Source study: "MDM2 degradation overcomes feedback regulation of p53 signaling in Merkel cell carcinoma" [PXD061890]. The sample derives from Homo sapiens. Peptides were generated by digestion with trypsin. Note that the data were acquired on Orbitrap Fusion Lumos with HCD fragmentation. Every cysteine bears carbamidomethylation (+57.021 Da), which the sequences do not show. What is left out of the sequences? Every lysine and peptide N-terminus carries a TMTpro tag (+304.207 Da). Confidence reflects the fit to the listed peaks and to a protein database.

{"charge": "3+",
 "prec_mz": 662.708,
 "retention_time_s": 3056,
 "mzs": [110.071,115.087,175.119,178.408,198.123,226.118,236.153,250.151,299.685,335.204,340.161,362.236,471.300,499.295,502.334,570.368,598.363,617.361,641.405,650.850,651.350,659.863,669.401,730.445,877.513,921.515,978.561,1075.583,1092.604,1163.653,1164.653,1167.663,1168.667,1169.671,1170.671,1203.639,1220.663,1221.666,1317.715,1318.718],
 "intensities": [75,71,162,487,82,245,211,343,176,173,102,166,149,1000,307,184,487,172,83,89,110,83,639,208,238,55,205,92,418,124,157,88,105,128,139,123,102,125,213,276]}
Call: GHVAPQNTFLDTIIR 0.99
Modifications: only the fixed ones
Molecular formula: C83[13C]7H145N23[15N]2O25
Cleavages seen: 12 of 14
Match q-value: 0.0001
Protein: Voltage-gated inwardly rectifying potassium channel KCNH2 (KCNH2, Q12809)
Residues: 6-20
Organism: Homo sapiens
What each peak is: 499.295 = b2 | 669.401 = b4 | 598.363 = b3 | 1092.604 = y9 | 250.151 = b2^2+ | 502.334 = y4 | 1318.718 = y11 M+1 | 226.118 = int(PQ) | 877.513 = y7 | 1317.715 = y11 | 730.445 = y6 | 978.561 = y8 | 570.368 = a3 | 299.685 = b3^2+ | 335.204 = b4^2+ | 617.361 = y5 | 362.236 = b1 | 175.119 = y1 | 471.300 = a2 | 1221.666 = y10 M+1 | 1203.639 = y10-17 | 651.350 = y11-17^2+ M+1 | 1220.663 = y10 | 340.161 = int(PQN) | 1075.583 = y9-17 | 650.850 = y11-17^2+ | 641.405 = a4 | 198.123 = int(PQ-28) | 110.071 = immonium H